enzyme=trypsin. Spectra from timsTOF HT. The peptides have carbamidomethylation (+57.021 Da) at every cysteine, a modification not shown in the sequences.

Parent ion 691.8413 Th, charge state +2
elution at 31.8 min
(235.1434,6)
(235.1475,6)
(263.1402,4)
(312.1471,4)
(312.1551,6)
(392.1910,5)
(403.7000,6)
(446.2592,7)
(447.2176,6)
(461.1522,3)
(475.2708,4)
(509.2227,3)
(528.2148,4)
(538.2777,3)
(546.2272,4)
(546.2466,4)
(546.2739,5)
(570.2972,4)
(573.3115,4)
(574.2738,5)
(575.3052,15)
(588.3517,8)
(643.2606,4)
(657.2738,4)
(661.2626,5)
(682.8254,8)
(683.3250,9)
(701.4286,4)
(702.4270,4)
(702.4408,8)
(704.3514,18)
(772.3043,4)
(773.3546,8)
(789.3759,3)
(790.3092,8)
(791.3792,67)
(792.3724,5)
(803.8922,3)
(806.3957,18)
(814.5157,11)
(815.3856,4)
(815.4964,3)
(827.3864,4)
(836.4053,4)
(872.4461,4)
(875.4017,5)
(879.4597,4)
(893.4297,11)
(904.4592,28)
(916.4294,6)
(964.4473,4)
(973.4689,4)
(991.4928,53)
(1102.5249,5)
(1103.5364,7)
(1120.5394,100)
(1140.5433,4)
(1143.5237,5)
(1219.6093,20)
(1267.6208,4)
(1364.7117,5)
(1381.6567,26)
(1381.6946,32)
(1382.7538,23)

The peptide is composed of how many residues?
The peptide is 12 residues long.

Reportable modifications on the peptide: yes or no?
No modifications to list.

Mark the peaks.
446.2592 -> y(4)+, 575.3052 -> y(5)+, 704.3514 -> y(6)+, 791.3792 -> y(7)+, 904.4592 -> y(8)+, 991.4928 -> y(9)+, 1120.5394 -> y(10)+, 1219.6093 -> y(11)+, 263.1402 -> b(2)+, 1102.5249 -> y(10)-H2O+, 235.1434 -> a(2)+, 682.8254 -> prec-H2O++, 683.3250 -> prec-NH3++, 461.1522 -> internal SEED

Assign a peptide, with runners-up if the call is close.
YVESLSEEDLAK (very strong, 99%)

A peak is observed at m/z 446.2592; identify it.
Ion y(4)+ is the peak at m/z 446.2592: the last 4 residues (DLAK), charge 1+.

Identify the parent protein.
Damage-inducible protein DinB (D1632_17015, A0A3M7L8Y2), residues 96 to 107.